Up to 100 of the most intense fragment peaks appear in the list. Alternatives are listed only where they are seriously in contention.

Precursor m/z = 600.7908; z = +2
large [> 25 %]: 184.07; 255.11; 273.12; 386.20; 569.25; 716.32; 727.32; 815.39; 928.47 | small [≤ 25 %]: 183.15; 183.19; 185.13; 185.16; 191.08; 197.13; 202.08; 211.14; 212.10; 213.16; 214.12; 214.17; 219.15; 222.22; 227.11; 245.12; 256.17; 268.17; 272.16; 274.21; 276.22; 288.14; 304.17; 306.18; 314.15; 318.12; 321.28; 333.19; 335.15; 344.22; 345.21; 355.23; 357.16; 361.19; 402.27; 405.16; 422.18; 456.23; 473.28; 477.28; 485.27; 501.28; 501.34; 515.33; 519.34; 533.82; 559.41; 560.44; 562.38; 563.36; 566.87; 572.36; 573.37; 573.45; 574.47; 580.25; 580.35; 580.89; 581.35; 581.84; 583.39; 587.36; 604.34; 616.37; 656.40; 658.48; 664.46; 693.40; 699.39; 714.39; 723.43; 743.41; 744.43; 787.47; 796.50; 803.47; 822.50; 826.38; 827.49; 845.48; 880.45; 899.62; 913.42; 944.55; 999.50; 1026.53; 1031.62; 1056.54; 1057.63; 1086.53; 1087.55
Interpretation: [+43.0058]-ASALVFFSC[+57.0215]R
Est. probability: 90%
Modified residues: carbamylation on the N-terminus and carbamidomethylation on C9 | Elemental formula: C53H81N15O15S | Error: -7.2 ppm | Cleavages seen: 7 of 9 | Source protein: Alpha-N-acetylgalactosaminidase (NAGA, P17050) | Position in protein: 335-344 | Species: Homo sapiens
Fragment assignments:
m/z 335.15: y2
m/z 422.18: y3
m/z 569.25: y4
m/z 716.32: y5
m/z 815.39: y6
m/z 928.47: y7
m/z 999.50: y8
m/z 202.08: b2
m/z 273.12: b3
m/z 386.20: b4
m/z 485.27: b5
m/z 318.12: y2-NH3
m/z 405.16: y3-NH3
m/z 456.23: y7-NH3++
m/z 184.07: b2-H2O
m/z 255.11: b3-H2O
m/z 245.12: a3
m/z 185.13: internal AL
m/z 185.16: internal LV-CO
m/z 213.16: internal LV

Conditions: The sample comes from Homo sapiens. Digestion: trypsin. Fragmentation type: HCD.